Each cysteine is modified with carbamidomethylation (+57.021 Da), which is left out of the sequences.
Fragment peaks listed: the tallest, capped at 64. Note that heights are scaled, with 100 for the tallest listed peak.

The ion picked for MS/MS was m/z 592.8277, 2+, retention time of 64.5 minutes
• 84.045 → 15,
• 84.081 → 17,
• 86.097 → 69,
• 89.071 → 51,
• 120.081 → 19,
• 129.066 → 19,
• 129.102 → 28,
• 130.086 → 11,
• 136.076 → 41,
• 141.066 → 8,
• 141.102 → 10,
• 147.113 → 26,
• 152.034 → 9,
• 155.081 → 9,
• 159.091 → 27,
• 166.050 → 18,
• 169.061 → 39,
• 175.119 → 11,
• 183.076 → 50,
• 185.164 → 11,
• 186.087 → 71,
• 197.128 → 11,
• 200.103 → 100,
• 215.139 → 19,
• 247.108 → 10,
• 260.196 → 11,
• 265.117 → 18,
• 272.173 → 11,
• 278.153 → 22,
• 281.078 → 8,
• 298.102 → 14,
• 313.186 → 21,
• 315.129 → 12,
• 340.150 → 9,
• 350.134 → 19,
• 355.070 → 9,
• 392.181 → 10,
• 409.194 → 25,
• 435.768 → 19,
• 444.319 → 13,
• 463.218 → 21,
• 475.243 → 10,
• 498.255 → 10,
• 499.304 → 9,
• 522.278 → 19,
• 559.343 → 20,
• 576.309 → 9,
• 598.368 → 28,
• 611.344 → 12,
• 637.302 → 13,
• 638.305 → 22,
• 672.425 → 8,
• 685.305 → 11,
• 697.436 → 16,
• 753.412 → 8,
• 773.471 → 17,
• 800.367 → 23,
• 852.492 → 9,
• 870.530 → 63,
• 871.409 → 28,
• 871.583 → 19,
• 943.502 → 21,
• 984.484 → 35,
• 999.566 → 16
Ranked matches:
1) GQEPTIDALLK - 0.99
Modifications: none | Formula: C52H89N13O18 | Precursor mass error: -3.4 ppm | Intensity explained: 35% | Protein: Peptidyl-dipeptidase Dcp (dcp, D8DTB9) | Taxon: Segatella baroniae | Precursor neutral mass: 1183.641 Da | Order not fixed by the main ion series: G1-Q2, A8-L9
Explained peaks:
147.113	y1
260.196	y2
444.319	y4
559.343	y5
672.425	y6
773.471	y7
870.530	y8
435.768	y8^2
999.566	y9
186.087	b2
315.129	b3
129.102	y1-18
130.086	y1-17
169.061	b2-17
298.102	b3-17
498.255	int. PTIDA
84.045	imm(E-18)
84.081	imm(K-17)
86.097	imm(L/I)
Apparently also in the isolation window: AQLAYDLMMK [z=2] - b2 200.103, y2 278.153, b3 313.186, y3 409.194, y4 522.278, y5 637.302, y6 800.367, y8 984.484

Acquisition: Sample source (organism): Segatella baroniae B14. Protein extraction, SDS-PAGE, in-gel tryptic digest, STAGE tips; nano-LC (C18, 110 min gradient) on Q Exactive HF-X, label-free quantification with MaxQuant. Experimental condition: strain: B14; material: cells; medium: M2-B. Digest: trypsin. Acquired with HCD fragmentation.